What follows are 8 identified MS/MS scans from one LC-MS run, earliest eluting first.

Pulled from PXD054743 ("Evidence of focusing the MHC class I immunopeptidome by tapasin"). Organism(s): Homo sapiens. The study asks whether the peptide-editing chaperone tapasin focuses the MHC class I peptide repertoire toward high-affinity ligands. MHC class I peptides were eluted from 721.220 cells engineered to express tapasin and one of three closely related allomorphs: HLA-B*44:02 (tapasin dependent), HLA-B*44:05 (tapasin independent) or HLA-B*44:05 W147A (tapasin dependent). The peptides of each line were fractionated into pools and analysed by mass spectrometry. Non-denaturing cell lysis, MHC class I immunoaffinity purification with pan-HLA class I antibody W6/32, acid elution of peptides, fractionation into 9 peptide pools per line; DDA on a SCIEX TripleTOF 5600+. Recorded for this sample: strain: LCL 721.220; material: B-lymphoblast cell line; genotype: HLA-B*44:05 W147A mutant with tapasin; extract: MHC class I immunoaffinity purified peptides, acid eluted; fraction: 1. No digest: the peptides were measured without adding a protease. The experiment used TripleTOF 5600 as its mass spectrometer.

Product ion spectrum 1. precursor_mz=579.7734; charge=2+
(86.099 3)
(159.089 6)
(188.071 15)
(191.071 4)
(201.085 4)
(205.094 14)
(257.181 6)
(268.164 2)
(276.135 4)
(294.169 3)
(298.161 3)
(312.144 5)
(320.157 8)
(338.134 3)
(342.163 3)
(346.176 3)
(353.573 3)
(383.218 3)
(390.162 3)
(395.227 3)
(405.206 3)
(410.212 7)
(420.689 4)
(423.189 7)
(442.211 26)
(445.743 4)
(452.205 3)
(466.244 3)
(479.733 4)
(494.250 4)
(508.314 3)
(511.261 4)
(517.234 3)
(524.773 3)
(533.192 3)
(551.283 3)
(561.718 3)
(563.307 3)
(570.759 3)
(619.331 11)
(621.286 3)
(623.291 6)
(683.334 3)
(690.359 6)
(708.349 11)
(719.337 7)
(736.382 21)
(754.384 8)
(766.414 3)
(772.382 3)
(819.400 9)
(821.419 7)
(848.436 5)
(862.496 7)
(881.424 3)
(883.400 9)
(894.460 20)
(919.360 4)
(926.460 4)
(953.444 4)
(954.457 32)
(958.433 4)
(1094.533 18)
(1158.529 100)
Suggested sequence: AEHRELM(+15.99)AW (confident, 99%)
Monoisotopic mass: 1157.5288 Da | Error: +3.0 ppm | Bonds covered: 6 of 8 | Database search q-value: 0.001 | Protein match: Small ribosomal subunit protein mS26 (MRPS26, Q9BYN8)
What each peak is: b8 (954.46), b7++ (442.21), b6 (736.38), y7-CH4SO (894.46), y1 (205.09), b7 (883.40), b6-NH3 (719.34), imm(W) (159.09), b5 (623.29), b5++ (312.14), b4 (494.25), y2 (276.14), y7++ (479.73), a8 (926.46), b2 (201.09), imm(L/I) (86.10), prec-H2O++ (570.76)

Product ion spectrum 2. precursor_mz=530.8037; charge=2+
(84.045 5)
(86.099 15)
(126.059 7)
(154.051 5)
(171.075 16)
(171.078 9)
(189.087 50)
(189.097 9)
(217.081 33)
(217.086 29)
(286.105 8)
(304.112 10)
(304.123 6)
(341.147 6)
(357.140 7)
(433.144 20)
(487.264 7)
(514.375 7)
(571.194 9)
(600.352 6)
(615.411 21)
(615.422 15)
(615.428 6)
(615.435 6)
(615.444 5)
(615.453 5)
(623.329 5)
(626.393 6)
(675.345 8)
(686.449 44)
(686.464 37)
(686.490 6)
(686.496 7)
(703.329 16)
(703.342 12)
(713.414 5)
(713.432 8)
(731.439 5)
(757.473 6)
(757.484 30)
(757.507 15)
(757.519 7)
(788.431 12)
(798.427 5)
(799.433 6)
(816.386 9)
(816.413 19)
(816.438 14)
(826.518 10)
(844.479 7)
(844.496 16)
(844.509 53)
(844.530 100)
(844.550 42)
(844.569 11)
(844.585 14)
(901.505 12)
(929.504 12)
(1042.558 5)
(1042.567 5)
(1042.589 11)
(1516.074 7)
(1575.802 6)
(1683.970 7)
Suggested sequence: SESAATRLLL (confident, 99%)
Monoisotopic mass: 1059.5924 Da | Error: +0.4 ppm | Bonds covered: 8 of 9 | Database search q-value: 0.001 | Protein match: Signal-induced proliferation-associated protein 1 (SIPA1, Q96FS4)
What each peak is: y8 (844.53), a2 (189.09), y6 (686.45), b2 (217.08), y7 (757.48), b8 (816.41), y5 (615.42), imm(L/I) (86.10), b7 (703.34), b9 (929.50), a9 (901.51), b3 (304.11), y8-H2O (826.52), a7 (675.35), b3-H2O (286.11), b4-H2O (357.14), y4 (514.38), imm(E-H2O) (84.05)

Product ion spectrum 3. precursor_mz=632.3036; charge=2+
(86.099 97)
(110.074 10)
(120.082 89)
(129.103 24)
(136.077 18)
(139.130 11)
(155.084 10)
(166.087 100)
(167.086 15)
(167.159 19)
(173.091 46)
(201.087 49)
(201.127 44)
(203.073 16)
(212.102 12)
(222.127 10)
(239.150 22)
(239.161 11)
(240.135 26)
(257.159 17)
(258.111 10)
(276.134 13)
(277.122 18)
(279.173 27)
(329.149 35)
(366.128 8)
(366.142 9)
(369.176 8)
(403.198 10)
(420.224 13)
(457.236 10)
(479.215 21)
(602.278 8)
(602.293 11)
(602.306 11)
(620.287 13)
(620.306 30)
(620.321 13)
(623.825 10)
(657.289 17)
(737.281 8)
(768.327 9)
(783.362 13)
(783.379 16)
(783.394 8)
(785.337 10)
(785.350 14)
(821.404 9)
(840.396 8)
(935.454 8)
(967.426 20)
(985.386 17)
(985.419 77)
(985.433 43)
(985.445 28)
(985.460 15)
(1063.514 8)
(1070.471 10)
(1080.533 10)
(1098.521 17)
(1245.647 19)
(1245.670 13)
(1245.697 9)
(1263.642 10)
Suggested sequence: AEQKYYSDLF (confident, 99%)
Monoisotopic mass: 1262.5819 Da | Error: +8.5 ppm | Bonds covered: 7 of 9 | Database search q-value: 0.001 | Protein match: RalBP1-associated Eps domain-containing protein 1 (REPS1, Q96D71)
What each peak is: y1 (166.09), imm(L/I) (86.10), imm(F) (120.08), b2 (201.09), a2 (173.09), b8 (985.43), b3 (329.15), b5 (620.31), y2 (279.17), YSDL internal (479.22), b8-H2O (967.43), imm(Y) (136.08), b9 (1098.52), b6 (783.36), QKY internal (420.22), b5-H2O (602.29), b4 (457.24), EQ internal (258.11), y8 (1063.51), YSD internal (366.13), y7 (935.45)

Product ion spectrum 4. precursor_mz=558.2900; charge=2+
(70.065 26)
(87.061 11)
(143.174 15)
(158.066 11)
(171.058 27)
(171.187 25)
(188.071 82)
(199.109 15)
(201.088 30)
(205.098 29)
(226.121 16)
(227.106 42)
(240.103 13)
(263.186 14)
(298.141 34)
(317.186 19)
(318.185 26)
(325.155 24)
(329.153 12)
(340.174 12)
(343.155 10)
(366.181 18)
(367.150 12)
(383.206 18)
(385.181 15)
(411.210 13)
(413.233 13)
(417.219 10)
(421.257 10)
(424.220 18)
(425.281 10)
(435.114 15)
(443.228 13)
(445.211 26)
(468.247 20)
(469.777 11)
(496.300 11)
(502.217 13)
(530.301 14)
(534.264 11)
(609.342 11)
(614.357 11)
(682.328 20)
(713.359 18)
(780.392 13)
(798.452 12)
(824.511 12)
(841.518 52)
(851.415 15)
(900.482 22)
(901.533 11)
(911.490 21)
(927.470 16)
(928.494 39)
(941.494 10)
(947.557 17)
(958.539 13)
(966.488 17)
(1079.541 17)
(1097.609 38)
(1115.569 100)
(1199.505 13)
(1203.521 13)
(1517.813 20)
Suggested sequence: LEQPSGSVLW (probable, 90%)
Monoisotopic mass: 1114.5659 Da | Error: -0.4 ppm | Bonds covered: 3 of 9 | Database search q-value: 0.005 | Protein match: Serine/threonine-protein kinase A-Raf (ARAF, P10398)
What each peak is: prec (1115.57), y1 (205.10), y2 (318.19), imm(P) (70.07), b9 (911.49), b4 (468.25), b8-H2O (780.39)

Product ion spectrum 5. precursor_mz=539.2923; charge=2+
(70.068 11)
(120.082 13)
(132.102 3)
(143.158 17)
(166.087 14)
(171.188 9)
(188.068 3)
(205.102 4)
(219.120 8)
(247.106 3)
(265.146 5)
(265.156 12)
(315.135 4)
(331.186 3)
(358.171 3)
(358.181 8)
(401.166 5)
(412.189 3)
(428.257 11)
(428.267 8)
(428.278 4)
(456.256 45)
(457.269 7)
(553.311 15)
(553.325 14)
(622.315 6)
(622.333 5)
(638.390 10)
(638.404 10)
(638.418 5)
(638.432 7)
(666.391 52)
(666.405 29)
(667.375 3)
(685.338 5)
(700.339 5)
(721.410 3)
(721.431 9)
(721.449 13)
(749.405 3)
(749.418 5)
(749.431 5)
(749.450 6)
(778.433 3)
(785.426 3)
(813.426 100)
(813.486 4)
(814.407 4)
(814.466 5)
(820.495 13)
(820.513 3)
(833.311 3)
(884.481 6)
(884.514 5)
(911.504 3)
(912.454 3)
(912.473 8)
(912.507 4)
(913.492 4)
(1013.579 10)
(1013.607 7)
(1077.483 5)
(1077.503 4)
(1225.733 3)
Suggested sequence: REGLPLM(+15.99)VF (confident, 99%)
Monoisotopic mass: 1076.5689 Da | Error: +1.1 ppm | Bonds covered: 5 of 8 | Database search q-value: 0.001 | Protein match: Acetyl-CoA carboxylase 1 (ACACA, Q13085)
What each peak is: b7 (813.43), b6 (666.39), b4 (456.26), b5 (553.31), y1 (166.09), imm(F) (120.08), y2 (265.16), imm(P) (70.07), a6 (638.40), PLM(+15.99) internal (358.18), y5 (622.33), b7-CH4SO (749.43), b8 (912.51), y3 (412.19)

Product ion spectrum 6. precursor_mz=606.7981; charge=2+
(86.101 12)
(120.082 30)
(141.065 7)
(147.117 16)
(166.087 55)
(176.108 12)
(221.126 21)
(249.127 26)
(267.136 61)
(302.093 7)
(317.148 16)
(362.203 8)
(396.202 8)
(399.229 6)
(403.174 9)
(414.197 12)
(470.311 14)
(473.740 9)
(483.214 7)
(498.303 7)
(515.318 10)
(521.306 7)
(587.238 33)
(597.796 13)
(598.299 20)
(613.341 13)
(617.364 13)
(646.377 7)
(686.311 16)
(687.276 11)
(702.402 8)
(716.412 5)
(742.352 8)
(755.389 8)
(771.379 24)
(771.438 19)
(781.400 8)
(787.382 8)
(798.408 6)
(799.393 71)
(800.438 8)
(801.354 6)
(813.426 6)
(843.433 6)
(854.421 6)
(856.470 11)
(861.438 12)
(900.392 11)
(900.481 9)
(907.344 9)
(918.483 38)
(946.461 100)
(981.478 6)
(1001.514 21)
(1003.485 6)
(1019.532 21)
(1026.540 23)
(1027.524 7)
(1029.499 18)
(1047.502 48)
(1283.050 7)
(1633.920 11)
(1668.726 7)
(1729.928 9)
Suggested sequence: GEDERVLFTF (confident, 99%)
Monoisotopic mass: 1211.5823 Da | Error: -0.5 ppm | Bonds covered: 7 of 9 | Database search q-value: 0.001 | Protein match: TRPM8 channel-associated factor 1 (TCAF1, Q9Y4C2)
What each peak is: b8 (946.46), b7 (799.39), y2 (267.14), y1 (166.09), b9 (1047.50), b5 (587.24), imm(F) (120.08), y2-H2O (249.13), y8 (1026.54), b9-H2O (1029.50), b6 (686.31), prec-H2O++ (597.80), y3 (414.20), b8++ (473.74), ERVL internal (498.30), b3 (302.09)

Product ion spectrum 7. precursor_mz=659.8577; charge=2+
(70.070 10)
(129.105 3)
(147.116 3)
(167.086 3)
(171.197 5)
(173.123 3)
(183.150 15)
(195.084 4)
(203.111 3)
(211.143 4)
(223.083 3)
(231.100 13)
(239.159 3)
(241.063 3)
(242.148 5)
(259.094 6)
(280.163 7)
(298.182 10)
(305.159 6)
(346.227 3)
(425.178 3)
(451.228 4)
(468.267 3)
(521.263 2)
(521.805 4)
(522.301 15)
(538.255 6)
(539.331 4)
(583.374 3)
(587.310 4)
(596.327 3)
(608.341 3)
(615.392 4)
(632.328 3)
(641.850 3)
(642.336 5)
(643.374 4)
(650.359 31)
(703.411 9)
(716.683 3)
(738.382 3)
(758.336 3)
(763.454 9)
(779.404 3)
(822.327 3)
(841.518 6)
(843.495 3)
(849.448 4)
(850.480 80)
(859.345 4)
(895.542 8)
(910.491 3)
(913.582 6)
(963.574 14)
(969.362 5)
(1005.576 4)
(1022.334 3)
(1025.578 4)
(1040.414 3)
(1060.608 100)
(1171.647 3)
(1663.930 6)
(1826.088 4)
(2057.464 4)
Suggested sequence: EEPLSIQSLRF (confident, 99%)
Monoisotopic mass: 1317.6929 Da | Error: +6.0 ppm | Bonds covered: 6 of 10 | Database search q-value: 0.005 | Protein match: BBSome complex member BBS1 (BBS1, Q8NFJ9)
What each peak is: y9 (1060.61), y7 (850.48), y5 (650.36), y4 (522.30), PL-CO internal (183.15), y8 (963.57), a2 (231.10), y6 (763.45), b2 (259.09), y2-NH3 (305.16), b5-H2O (538.26), IQ internal (242.15), PL internal (211.14), y9-H2O++ (521.81), y10-H2O (1171.65), b7-H2O (779.40)

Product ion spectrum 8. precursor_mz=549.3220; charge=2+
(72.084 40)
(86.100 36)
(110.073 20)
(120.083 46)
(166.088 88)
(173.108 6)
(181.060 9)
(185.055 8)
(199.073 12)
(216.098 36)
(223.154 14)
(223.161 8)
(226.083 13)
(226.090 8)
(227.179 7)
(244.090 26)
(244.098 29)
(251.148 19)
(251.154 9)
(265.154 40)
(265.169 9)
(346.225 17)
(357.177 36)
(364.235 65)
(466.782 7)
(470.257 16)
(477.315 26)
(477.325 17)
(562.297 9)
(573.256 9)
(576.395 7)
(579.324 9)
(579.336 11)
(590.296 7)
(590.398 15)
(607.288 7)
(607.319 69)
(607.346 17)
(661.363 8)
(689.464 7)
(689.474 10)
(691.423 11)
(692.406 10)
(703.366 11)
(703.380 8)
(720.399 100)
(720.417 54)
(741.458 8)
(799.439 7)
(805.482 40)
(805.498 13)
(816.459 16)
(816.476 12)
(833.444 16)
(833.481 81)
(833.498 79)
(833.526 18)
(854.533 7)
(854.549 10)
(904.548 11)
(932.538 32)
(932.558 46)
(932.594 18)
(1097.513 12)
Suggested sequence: NELLHILVF (confident, 99%)
Monoisotopic mass: 1096.6281 Da | Error: +1.2 ppm | Bonds covered: 7 of 8 | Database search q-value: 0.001 | Protein match: Sodium/hydrogen exchanger 1 (SLC9A1, P19634)
What each peak is: b6 (720.40), y1 (166.09), b7 (833.48), b5 (607.32), LLH internal (364.24), b8 (932.56), imm(F) (120.08), y2 (265.15), a2 (216.10), b3 (357.18), b2 (244.09), LLHI internal (477.32), imm(H) (110.07), LH internal (251.15), b7-NH3 (816.46), b4 (470.26), LH-CO internal (223.15), b2-H2O (226.08), a6 (692.41), y7 (854.55), a5 (579.32), b6-NH3 (703.38), y6 (741.46), b8++ (466.78), b5-NH3 (590.30)